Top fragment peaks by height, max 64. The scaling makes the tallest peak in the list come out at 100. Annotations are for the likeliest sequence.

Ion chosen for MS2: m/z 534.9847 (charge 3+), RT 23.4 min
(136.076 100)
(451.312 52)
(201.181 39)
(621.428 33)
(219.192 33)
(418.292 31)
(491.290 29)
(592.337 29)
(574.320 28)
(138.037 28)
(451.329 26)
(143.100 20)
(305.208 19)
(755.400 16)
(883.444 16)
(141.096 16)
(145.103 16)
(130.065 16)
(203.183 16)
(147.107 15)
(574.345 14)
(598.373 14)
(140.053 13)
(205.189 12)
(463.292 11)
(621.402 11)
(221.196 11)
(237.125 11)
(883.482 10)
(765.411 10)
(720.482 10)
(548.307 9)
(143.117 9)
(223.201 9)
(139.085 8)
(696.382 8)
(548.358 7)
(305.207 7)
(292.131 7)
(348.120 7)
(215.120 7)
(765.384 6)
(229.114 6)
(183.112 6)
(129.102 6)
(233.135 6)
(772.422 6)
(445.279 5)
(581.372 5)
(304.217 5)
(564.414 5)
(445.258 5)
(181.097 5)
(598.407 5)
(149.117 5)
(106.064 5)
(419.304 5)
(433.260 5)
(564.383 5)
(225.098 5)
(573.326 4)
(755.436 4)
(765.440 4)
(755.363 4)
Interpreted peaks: {"Y immonium": 136.076, "y1": 451.312, "y3": 621.428, "b1": 491.290, "b2": 592.337, "b2-H2O": 574.320, "b3": 755.400, "b4": 883.444, "a1": 463.292, "y4": 720.482}
Top hit: (itraq8)-WTYQVGLK(itraq8) - near certain
Modifications: an iTRAQ 8-plex tag on the N-terminus and an iTRAQ 8-plex tag on K8 | Molecular formula: C62[13C]14H119N17[15N]2O18 | Theoretical neutral mass: 1601.9391 Da | Share of listed intensity explained: 36% | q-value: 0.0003 | Residues whose order the peaks leave open: G6-L7

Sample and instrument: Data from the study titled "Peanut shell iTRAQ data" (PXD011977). Species sampled: Arachis hypogaea. Proteins were proteolysed with trypsin. Acquired on TripleTOF 5600.